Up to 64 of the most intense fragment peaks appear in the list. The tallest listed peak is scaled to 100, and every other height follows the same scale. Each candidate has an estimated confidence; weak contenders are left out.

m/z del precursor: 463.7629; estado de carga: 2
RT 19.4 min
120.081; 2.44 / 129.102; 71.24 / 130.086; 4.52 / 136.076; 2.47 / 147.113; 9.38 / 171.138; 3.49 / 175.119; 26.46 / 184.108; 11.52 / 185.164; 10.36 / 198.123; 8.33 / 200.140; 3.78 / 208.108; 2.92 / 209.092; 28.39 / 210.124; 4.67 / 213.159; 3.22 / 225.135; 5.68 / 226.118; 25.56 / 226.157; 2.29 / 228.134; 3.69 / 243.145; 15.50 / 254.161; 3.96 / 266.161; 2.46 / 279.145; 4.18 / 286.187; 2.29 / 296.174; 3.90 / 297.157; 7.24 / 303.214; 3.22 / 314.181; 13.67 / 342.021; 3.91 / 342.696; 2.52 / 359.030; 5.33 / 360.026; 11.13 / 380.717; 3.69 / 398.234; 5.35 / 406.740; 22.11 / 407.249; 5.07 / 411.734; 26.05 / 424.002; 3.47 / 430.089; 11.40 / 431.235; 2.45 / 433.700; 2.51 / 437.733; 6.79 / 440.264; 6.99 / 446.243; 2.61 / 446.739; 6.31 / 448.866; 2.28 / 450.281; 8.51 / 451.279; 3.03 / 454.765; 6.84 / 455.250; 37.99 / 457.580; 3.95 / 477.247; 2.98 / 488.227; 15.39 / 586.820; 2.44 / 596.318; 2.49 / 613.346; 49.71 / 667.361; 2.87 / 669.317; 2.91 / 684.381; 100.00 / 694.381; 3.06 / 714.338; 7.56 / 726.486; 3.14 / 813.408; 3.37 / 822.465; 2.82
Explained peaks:
| m/z | ion |
|---|---|
| 175.119 | y1+ |
| 303.214 | y2+ |
| 450.281 | y3+ |
| 613.346 | y4+ |
| 684.381 | y5+ |
| 342.696 | y5++ |
| 406.740 | y6++ |
| 243.145 | b2+ |
| 314.181 | b3+ |
| 477.247 | b4+ |
| 596.318 | y4-NH3+ |
| 667.361 | y5-NH3+ |
| 398.234 | y6-NH3++ |
| 225.135 | b2-H2O+ |
| 226.118 | b2-NH3+ |
| 296.174 | b3-H2O+ |
| 297.157 | b3-NH3+ |
| 286.187 | a3+ |
| 454.765 | precursor-H2O++ |
| 455.250 | precursor-NH3++ |
| 200.140 | int KA |
| 120.081 | immonium F |
| 136.076 | immonium Y |
Rank 1: NKAYFKR
Assignment confidence: high, 99%
Molecular formula: C43H67N13O10 | Monoisotopic mass: 925.5134 Da | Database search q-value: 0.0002 | Protein: Large ribosomal subunit protein uL18 (RPL5, P46777) | Organism: Homo sapiens | Measured neutral mass: 925.511 Da

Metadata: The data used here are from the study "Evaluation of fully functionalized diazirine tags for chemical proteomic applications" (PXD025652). The sample derives from Homo sapiens. Digestion of the proteins employed trypsin. Fragmentation by HCD; spectra measured on Orbitrap Fusion Lumos.